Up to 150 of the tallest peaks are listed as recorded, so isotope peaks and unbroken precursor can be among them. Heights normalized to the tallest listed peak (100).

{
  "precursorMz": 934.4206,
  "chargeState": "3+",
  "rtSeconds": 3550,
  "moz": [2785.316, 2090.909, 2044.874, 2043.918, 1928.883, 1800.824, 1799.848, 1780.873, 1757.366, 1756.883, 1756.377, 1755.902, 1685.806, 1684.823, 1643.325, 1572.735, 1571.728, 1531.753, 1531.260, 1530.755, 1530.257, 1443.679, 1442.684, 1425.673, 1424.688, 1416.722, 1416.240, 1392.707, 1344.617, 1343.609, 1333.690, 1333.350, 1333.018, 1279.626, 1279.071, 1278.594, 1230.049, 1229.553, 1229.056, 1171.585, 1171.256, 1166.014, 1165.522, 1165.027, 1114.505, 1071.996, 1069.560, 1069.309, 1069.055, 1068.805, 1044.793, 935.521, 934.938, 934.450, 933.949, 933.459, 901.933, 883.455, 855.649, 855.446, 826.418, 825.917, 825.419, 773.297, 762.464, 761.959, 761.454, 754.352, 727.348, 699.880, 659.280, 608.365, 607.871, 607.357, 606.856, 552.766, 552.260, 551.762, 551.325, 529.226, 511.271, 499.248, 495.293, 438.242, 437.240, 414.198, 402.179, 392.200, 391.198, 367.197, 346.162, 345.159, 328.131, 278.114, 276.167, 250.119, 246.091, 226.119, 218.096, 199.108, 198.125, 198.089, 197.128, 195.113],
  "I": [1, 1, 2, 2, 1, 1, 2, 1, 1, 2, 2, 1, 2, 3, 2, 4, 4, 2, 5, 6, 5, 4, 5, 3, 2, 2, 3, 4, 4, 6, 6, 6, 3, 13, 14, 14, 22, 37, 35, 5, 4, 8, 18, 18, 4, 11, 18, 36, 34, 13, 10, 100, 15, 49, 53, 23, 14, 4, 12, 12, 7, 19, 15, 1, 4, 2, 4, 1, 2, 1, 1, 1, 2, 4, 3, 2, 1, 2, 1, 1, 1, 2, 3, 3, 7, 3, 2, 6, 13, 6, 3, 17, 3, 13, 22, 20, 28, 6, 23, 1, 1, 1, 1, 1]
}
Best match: NMVGAGEVDEDLEVETKEECEKYGK
Certainty: high, 99%
Modified residues: none | Elemental formula: C116H185N29O47S2 | Intensity explained: 31% | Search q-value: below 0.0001 | Protein match: Splicing factor 45 (Rbm17, Q8JZX4) | Taxon: Mus musculus | Observed mass: 2800.240 Da
Interpreted peaks:
  367.197 y3 +YGK
  495.293 y4 +K
  727.348 y6 +CE
  1343.609 y11
  1442.684 y12 +V
  1571.728 y13 +E
  1684.823 y14 +L
  1799.848 y15 +D
  1928.883 y16 +E
  2043.918 y17 +D
  1071.996 y18^2 +V
  1165.027 y20^2 +GE
  1229.056 y22^2 +GA
  1278.594 y23^2 +V
  246.091 b2 +NM
  345.159 b3 +V
  402.179 b4 +G
  659.280 b7 +AGE
  1424.688 y12-18
  1425.673 y12-17
  328.131 b3-17
  218.096 a2
  346.162 b3+i
  1165.522 y20^2+i
  1166.014 y20^2+2i
  1229.553 y22^2+i
  1230.049 y22^2+2i
  1344.617 y11+i
  1443.679 y12+i
  1572.735 y13+i

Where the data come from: Biological source: Mus musculus. Experimental condition: material: nuclear extract; extract: GFP-trap immunoprecipitate. Peptides were produced with trypsin as the protease. Recorded with HCD fragmentation (instrument: Q Exactive HF-X).